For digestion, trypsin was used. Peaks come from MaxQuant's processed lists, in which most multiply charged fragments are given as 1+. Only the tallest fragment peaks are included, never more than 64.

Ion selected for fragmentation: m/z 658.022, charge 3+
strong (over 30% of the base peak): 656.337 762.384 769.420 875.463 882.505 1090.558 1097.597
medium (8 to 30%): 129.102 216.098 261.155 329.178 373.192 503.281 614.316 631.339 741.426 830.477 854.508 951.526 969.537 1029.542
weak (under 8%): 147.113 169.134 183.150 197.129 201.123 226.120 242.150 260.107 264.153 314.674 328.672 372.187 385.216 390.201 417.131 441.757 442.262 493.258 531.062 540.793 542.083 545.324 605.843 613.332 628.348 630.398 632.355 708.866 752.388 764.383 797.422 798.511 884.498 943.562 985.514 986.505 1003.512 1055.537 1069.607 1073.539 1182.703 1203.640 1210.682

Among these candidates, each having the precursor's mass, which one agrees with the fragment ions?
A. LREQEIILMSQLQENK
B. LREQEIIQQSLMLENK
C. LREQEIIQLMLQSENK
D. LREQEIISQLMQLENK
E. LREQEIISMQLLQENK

Candidate D. Number of matched b and y ions: 13 for A, 14 for B, 12 for C, 21 for D and 15 for E.

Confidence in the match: very high
Identified fragments: y1 (147.113), y2 (261.155), y3 (390.201), y4 (503.281), y5 (631.339), y6 (762.384), y7 (875.463), y8 (1003.512), y9 (1090.558), y10 (1203.640), b4++ (264.153), b5 (656.337), b5++ (328.672), b6 (769.420), b6++ (385.216), b7 (882.505), b7++ (441.757), b8 (969.537), b9 (1097.597), b10 (1210.682), b10++ (605.843), y1-H2O (129.102), y3-H2O (372.187), y5-H2O (613.332), y5-NH3 (614.316), y8-H2O (985.514), y8-NH3 (986.505), y8-H2O++ (493.258), y9-NH3 (1073.539), b6-NH3 (752.388), b8-H2O (951.526), b9-NH3++ (540.793), a6 (741.426), a7 (854.508), a9 (1069.607), internal-IS (201.123), internal-SQ (216.098), internal-QL (242.150), internal-MQ (260.107), internal-QLM (373.192)